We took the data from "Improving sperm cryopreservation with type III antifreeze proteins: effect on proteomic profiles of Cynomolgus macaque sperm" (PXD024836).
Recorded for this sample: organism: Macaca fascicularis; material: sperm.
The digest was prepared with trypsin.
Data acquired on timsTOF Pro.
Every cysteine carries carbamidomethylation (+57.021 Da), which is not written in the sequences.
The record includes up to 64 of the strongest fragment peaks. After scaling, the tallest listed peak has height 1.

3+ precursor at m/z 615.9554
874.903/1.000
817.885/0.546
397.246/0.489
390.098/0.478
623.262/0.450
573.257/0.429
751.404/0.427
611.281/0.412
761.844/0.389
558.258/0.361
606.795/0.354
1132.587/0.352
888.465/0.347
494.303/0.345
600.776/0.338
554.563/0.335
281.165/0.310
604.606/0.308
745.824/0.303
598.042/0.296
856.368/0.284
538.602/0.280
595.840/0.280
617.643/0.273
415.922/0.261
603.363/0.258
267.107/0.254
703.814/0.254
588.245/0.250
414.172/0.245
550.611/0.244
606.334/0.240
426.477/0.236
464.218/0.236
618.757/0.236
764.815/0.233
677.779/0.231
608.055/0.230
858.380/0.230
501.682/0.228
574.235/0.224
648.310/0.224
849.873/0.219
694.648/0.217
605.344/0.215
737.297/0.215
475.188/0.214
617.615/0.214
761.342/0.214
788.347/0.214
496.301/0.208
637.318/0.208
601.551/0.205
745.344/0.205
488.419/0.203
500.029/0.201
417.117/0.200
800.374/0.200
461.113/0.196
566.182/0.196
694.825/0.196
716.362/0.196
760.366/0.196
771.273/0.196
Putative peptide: PNLDNCPFHEQPHLK
Confidence: 99%
Chemical formula: C81H120N24O24S; Theoretical neutral mass: 1844.8628 Da; Precursor error: -10.0 ppm; Termini: one end was not made by the enzyme; Order not shown by the fragments: D4-C6, P7-F8, E10-Q11, H13-K15
Peaks accounted for: {"y3": 397.246, "y4": 494.303, "y6": 751.404, "y7": 888.465, "y9": 1132.587, "y12 2+": 761.342, "y13 2+": 817.885, "y14 2+": 874.903, "y5-NH3": 605.344, "y11-H2O 2+": 694.825, "y12 2+ isotope": 761.844}